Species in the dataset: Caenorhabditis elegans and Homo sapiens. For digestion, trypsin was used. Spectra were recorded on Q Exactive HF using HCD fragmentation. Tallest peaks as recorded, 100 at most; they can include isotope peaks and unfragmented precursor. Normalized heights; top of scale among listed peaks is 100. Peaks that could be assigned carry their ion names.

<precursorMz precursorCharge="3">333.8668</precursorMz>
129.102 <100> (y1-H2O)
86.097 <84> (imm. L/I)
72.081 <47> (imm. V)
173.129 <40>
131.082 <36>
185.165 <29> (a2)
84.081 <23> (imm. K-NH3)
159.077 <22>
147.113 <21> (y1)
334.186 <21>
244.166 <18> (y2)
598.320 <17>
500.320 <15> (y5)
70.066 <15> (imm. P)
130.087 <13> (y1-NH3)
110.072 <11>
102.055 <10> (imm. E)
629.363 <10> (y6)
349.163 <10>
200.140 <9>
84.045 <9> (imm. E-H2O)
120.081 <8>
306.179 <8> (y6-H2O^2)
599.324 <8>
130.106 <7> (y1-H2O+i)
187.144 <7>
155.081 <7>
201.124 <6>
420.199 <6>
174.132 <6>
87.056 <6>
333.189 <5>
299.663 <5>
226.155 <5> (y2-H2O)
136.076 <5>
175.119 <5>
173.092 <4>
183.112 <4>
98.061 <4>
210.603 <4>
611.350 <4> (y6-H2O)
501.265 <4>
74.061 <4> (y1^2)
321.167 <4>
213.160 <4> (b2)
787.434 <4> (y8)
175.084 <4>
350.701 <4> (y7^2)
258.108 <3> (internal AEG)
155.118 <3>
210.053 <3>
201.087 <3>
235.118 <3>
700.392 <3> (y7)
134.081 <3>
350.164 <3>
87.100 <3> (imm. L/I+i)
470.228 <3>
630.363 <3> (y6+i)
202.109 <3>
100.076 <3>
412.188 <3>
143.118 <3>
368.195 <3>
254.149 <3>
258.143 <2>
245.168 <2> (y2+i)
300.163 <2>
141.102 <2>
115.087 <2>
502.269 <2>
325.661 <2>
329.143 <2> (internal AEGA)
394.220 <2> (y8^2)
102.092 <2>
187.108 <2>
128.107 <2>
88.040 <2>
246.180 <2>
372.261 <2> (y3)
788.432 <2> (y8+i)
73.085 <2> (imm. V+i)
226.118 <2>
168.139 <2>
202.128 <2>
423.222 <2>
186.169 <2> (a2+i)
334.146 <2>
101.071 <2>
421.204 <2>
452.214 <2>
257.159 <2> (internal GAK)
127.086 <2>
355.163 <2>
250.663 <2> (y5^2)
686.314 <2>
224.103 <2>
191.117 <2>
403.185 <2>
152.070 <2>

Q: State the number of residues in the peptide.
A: Number of residues: 10.

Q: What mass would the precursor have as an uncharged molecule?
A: 998.579 Da, where the mass equals 3 times (m/z − 1.00728).

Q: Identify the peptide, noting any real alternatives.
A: VISAEGAKPK (confidence 99%)

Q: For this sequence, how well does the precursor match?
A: With a calculated m/z of 333.8660, the error comes to +2.5 ppm.

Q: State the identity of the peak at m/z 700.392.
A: Peak at m/z 700.392, assigned y7: the last 7 residues (AEGAKPK), charge 1+.

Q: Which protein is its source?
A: Heat shock protein hsp-1 (hsp-1, P09446, Caenorhabditis elegans), residues 94 to 103.

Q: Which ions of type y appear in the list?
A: y1, y2, y3, y5, y6, y7 and y8.